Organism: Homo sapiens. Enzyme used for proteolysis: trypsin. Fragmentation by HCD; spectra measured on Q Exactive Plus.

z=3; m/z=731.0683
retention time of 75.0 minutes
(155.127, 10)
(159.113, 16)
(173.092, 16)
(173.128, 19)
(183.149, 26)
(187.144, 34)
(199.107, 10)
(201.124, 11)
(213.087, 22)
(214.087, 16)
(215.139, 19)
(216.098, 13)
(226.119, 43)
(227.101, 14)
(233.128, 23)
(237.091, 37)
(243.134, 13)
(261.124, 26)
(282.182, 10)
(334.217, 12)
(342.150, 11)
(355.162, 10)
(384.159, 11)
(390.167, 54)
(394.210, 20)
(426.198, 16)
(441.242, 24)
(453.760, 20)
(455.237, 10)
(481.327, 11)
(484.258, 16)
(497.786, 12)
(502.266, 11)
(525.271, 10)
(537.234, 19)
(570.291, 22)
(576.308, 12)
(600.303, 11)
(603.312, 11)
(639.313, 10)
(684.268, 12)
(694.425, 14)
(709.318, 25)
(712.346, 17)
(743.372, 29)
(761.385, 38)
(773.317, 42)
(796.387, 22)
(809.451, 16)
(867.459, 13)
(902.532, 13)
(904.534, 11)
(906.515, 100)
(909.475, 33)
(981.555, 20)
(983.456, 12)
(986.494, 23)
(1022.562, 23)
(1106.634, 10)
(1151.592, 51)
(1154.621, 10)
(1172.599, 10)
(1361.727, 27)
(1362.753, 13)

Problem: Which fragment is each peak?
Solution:
155.127: y1
199.107: b2
426.198: internal PDVN
453.760: y8^2
481.327: y4
502.266: internal PSFGI
525.271: internal PDVNV
603.312: b6
639.313: internal PDVNVN
694.425: y6
743.372: b8-18
761.385: b8
809.451: y7
906.515: y8
986.494: b10
1106.634: y10
1172.599: b12

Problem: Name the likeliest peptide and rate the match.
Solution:
1. TPSFGISAPQVSIPDVNVNLK[+8.0142] (confidence 99%)